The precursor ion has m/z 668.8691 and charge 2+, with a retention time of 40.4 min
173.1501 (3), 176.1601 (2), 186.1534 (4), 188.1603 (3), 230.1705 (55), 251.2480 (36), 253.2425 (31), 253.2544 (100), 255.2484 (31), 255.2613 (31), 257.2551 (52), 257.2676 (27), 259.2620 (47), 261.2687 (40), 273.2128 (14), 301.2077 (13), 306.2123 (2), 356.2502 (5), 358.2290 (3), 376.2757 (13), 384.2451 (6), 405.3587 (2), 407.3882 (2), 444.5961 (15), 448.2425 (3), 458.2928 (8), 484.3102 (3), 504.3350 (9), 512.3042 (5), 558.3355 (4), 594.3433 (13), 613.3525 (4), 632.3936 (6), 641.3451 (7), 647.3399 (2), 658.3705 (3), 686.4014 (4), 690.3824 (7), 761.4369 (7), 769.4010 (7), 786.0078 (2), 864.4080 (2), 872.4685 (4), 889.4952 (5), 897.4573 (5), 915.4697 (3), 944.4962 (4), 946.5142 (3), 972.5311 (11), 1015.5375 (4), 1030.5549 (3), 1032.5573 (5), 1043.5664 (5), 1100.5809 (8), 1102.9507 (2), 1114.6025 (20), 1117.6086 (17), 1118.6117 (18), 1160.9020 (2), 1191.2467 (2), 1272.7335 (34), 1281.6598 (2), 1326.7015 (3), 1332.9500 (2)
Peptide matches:
1) (tmt)-AM(ox)QEQQK(tmt) (90%)
Modifications: a TMT 6/10/11-plex tag on the N-terminus, oxidation on M2 and a TMT 6/10/11-plex tag on K7; Theoretical neutral mass: 1335.7222 Da; Error: +1.1 ppm; Share of listed intensity explained: 21%; Cleavages seen: 6 of 6; Source protein: Proteasomal ubiquitin receptor ADRM1 (MGAL_10B066593, A0A8B6FA13); Taxon: Mytilus galloprovincialis; Measured neutral mass: 1335.724 Da; Order not shown by the fragments: none
Ion assignments:
y1 +K(tmt)	376.2757
y2 +Q	504.3350
y3 +Q	632.3936
y4 +E	761.4369
y5 +Q	889.4952
b1 +(tmt)-A	301.2077
b2 +M(ox)	448.2425
y5-17	872.4685
y6-64	972.5311
b2-64	384.2451
b3-64	512.3042
b4-64	641.3451
b5-64	769.4010
a1	273.2128
whole tag	230.1705

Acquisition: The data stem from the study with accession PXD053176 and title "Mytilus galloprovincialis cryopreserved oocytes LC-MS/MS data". The sample was prepared from Mytilus galloprovincialis. Recorded for this sample: material: oocytes; multiplexed conditions: seawater control, DMSO 1.5 M, ethylene glycol 1.5 M, each cryoprotectant with flash freezing or monitored slow freezing; fraction: 3. The enzyme used for digestion was trypsin. Spectrometer: LTQ Orbitrap Elite.